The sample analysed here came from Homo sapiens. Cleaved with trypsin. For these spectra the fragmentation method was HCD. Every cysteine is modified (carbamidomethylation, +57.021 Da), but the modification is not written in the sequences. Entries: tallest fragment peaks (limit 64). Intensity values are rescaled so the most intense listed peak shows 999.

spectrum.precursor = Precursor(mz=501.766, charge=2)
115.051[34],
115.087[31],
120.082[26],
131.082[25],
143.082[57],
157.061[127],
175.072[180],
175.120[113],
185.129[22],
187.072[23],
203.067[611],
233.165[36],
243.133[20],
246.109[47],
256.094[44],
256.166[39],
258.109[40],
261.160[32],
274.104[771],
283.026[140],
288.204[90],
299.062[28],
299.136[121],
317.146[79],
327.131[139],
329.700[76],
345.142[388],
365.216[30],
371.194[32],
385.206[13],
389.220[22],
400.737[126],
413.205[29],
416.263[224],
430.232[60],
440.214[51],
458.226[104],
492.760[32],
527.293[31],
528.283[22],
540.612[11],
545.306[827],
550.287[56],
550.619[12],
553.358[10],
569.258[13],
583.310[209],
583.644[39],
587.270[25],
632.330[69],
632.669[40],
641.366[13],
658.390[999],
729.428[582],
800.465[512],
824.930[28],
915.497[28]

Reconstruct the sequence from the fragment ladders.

The neutral mass of the precursor (m/z 501.766, 2+) is 1001.517 Da.

y ladder (C-terminus first), start = water + proton (19.018):
y1 175.120: +156.102 = R
y2 288.204: +113.084 = L/I
y3 416.263: +128.059 = Q
y4 545.306: +129.043 = tentatively E
y5 658.390: +113.084 = L/I
y6 729.428: +71.038 = A
y7 800.465: +71.037 = A
y8 915.497: +115.032 = D
Delta mass, final y ion to intact peptide (MH+): 87.03 = S

b series | from N-terminus | start H+ (1.007):
b2 203.067: +202.060 = a gap (could be A + M, or D + S, in either order)
b3 274.104: +71.037 = A
b4 345.142: +71.038 = A
b5 458.226: +113.084 = L/I
b6 587.270: +129.044 = tentatively E
What remains between the final b ion and the whole peptide (MH+, less water)? 397.24 = residues left unassigned

Combined: SDAAL<gap 129.044>QLR. These steps give only the mass of each gap. Each L may be isoleucine.

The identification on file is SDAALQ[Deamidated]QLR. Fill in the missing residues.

The gap of 129.044 is Q[Deamidated], calculated 129.043.
Whole peptide: calculated 1001.514 Da, measured 1001.517.

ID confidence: confident
Ions assigned: 115.087 int AA-CO | 143.082 int AA | 175.072 a2 | 175.120 y1 | 185.129 int AL | 187.072 int DA | 203.067 b2 | 243.133 int LQ[Deamidated] | 246.109 a3 | 256.094 b3-H2O | 256.166 int AAL | 258.109 int Q[Deamidated]Q | 274.104 b3 | 288.204 y2 | 317.146 a4 | 327.131 b4-H2O | 329.700 y5^2 | 345.142 b4 | 365.216 y6^2 | 371.194 int LQ[Deamidated]Q | 400.737 y7^2 | 416.263 y3 | 430.232 a5 | 440.214 b5-H2O | 458.226 b5 | 492.760 precursor-H2O^2 | 527.293 y4-H2O | 528.283 y4-NH3 | 545.306 y4 | 569.258 b6-H2O | 587.270 b6 | 641.366 y5-NH3 | 658.390 y5 | 729.428 y6 | 800.465 y7 | 915.497 y8